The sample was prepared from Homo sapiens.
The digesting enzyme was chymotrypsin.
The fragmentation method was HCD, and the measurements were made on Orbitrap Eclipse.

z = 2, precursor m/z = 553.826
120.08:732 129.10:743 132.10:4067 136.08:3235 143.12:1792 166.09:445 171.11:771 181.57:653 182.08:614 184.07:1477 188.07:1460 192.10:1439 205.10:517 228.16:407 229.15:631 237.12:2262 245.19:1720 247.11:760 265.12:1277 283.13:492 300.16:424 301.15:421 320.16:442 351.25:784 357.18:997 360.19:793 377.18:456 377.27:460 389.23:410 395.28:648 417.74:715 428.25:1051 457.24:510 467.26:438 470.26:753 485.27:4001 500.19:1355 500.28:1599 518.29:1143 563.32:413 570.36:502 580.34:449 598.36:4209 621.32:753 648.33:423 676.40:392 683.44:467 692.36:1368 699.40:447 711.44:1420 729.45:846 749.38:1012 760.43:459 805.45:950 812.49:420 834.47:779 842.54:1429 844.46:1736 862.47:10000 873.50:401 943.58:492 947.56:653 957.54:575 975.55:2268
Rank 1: YTIKDALGLL (prob. 99%)
Modified residues: none
Chemical formula: C52H87N11O15
Calculated mass: 1105.6383 Da
Matched intensity: 56%
Backbone bonds with an ion: 8 of 9
Peak labels:
132.10  y1
245.19  y2
729.45  y7
842.54  y8
943.58  y9
265.12  b2
621.32  b5
692.36  b6
805.45  b7
862.47  b8
975.55  b9
711.44  y7-H2O
247.11  b2-H2O
360.19  b3-H2O
844.46  b8-H2O
957.54  b9-H2O
237.12  a2
834.47  a8
947.56  a9
143.12  int(LG-CO)
171.11  int(LG)
300.16  int(DAL)
357.18  int(DALG)
428.25  int(IKDA)
136.08  immonium Y